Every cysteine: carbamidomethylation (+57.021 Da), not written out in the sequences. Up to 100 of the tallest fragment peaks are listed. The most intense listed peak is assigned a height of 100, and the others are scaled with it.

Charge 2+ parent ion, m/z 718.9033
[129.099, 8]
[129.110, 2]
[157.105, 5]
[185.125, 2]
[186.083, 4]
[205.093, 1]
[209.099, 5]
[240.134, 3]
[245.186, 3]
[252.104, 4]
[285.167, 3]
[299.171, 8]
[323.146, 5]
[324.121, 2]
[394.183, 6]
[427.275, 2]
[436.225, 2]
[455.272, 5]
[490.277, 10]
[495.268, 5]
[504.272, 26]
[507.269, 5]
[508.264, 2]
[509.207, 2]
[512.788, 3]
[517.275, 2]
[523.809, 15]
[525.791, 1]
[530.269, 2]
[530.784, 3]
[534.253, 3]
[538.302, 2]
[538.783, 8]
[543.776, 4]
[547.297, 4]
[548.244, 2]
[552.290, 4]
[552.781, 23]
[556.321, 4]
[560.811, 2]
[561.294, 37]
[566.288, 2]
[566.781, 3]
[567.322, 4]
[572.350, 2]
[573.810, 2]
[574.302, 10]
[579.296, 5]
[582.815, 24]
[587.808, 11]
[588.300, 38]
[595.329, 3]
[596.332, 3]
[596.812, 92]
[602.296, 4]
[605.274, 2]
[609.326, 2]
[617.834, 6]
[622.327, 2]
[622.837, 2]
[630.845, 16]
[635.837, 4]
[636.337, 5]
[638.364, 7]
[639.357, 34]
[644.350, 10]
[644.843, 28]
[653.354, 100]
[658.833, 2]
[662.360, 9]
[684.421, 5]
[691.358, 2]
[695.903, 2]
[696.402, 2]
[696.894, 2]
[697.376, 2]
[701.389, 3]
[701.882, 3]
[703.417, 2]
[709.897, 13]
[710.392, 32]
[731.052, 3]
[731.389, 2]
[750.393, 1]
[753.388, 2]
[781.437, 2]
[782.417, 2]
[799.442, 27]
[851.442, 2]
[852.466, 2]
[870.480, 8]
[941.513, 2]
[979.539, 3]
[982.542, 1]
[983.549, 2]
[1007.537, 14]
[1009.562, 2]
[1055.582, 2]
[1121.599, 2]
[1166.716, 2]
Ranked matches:
1. RQGLTKDAHNALL, probability 99%
Explained intensity: 65% | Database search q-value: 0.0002
Fragment assignments: 245.186 is y2 | 285.167 is b2 | 299.171 is internal QGL | 323.146 is internal AHN | 394.183 is internal AHNA | 427.275 is a4 | 455.272 is b4 | 495.268 is b9-18^2 | 504.272 is b9^2 | 552.290 is b10-18^2 | 552.781 is b10-17^2 | 556.321 is b5 | 561.294 is b10^2 | 567.322 is y5 | 587.808 is b11-18^2 | 588.300 is b11-17^2 | 596.812 is b11^2 | 638.364 is y6 | 644.350 is b12-18^2 | 644.843 is b12-17^2 | 653.354 is b12^2 | 684.421 is b6 | 709.897 is prec-18^2 | 710.392 is prec-17^2 | 753.388 is y7 | 781.437 is b7-18 | 782.417 is b7-17 | 799.442 is b7 | 852.466 is b8-18 | 870.480 is b8 | 979.539 is a9 | 1007.537 is b9

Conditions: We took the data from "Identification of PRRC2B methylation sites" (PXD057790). Taxonomy: Homo sapiens. Anti-HA immunoprecipitation from HEK 293T cells; S-trap digestion with chymotrypsin, reduction and alkylation, Oasis HLB cleanup; nanoAcquity nanoLC on Q Exactive Plus, DDA Top10; Proteome Discoverer search for arginine methylation. Sample conditions: strain: HEK 293T; extract: chymotrypsin digest. Protein digestion was performed with chymotrypsin. Precursor fragmentation: HCD.